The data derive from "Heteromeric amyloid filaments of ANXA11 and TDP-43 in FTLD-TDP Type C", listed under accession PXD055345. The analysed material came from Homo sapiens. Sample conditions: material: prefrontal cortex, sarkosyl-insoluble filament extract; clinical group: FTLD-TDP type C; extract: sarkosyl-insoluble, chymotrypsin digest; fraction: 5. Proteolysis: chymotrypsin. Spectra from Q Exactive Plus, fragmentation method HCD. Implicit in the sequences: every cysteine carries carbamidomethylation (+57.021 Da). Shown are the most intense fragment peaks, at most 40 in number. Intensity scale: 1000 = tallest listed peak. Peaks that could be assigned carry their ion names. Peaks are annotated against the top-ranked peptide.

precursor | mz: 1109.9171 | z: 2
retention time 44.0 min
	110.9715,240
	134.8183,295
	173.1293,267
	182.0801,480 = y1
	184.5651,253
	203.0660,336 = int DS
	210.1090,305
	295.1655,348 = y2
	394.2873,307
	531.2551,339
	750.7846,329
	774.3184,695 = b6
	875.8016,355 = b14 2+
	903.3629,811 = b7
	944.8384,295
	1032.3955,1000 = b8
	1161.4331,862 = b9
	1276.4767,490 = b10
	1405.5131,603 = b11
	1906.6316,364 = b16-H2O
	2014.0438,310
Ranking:
1. TREEEEEEEDEDDDSSLY, confident, 99%
Chemical formula: C87H127N21O47 | Matched intensity: 68% | Bonds covered: 9 of 17 | Protein: Phosphatase and actin regulator 1 (PHACTR1, Q9C0D0) | Taxon: Homo sapiens | Order not shown by the fragments: T1-E6